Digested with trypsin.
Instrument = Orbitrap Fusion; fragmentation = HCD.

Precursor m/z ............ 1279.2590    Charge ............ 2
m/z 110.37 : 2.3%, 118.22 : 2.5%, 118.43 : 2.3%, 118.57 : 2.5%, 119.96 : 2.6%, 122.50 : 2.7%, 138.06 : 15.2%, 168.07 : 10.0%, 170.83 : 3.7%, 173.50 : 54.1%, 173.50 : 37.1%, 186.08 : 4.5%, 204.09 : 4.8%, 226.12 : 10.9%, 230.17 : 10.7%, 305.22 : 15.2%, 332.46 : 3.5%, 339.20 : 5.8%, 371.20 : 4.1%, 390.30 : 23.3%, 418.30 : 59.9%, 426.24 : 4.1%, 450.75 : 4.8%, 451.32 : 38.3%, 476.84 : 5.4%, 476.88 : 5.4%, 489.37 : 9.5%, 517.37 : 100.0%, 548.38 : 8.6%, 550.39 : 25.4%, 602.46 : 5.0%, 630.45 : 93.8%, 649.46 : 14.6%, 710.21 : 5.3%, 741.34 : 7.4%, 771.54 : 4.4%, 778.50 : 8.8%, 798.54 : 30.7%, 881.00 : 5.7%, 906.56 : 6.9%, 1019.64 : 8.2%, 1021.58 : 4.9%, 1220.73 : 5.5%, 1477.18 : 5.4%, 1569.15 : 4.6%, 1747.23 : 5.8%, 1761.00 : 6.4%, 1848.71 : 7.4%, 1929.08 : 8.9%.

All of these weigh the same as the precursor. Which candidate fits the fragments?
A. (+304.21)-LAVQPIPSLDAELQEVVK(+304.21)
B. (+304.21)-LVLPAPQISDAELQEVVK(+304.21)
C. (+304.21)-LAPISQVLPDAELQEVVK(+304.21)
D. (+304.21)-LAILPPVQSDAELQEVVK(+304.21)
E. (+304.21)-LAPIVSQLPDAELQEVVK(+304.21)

Candidate B.

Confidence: 0.99
Ions assigned: 451.32 is y1 +K(+304.21), 550.39 is y2 +V, 649.46 is y3 +V, 778.50 is y4 +E, 906.56 is y5 +Q, 1019.64 is y6 +L, 418.30 is b1 +(+304.21)-L, 517.37 is b2 +V, 630.45 is b3 +L, 798.54 is b5 +PA, 390.30 is a1, 489.37 is a2, 602.46 is a3, 226.12 is int(PQ), 339.20 is int(PQI), 371.20 is int(ELQ), 305.22 is intact tag